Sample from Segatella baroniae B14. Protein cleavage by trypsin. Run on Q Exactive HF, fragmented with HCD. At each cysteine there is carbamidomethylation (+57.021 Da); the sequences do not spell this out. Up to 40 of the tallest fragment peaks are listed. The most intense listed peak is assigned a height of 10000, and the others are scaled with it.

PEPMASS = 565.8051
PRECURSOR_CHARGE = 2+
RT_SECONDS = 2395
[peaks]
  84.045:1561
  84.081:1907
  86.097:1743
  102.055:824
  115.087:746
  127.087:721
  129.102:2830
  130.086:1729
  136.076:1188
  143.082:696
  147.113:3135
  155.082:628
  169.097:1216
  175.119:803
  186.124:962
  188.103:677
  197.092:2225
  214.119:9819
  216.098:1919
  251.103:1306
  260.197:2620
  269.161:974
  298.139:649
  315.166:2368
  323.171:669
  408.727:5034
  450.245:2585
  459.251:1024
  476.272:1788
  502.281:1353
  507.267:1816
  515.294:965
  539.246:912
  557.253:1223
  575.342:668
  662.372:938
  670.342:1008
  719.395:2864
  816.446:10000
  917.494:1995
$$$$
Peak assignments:
147.113 → y1
260.197 → y2
476.272 → y4
575.342 → y5
662.372 → y6
719.395 → y7
816.446 → y8
408.727 → y8^2+
917.494 → y9
459.251 → y9^2+
214.119 → b2
315.166 → b3
129.102 → y1-18
130.086 → y1-17
450.245 → y9-18^2+
507.267 → y10-18^2+
197.092 → b2-17
298.139 → b3-17
539.246 → b6-17
186.124 → a2
127.087 → PG-28 internal
155.082 → PG internal
188.103 → NT-28 internal
216.098 → NT internal
557.253 → PGSVSE internal
84.045 → Imm-E-18
84.081 → Imm-K-17
86.097 → Imm-L/I
102.055 → Imm-E
Best hit: VNTPGSVSEIK
ID confidence: secure
Mods: none; Monoisotopic mass: 1129.5979 Da; Precursor mass error: -2.0 ppm; Share of listed intensity explained: 86%; Bonds covered: 8 of 10; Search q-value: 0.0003; Species: Segatella baroniae; Neutral mass: 1129.596 Da; Residues whose order the peaks leave open: V1-N2, S8-E9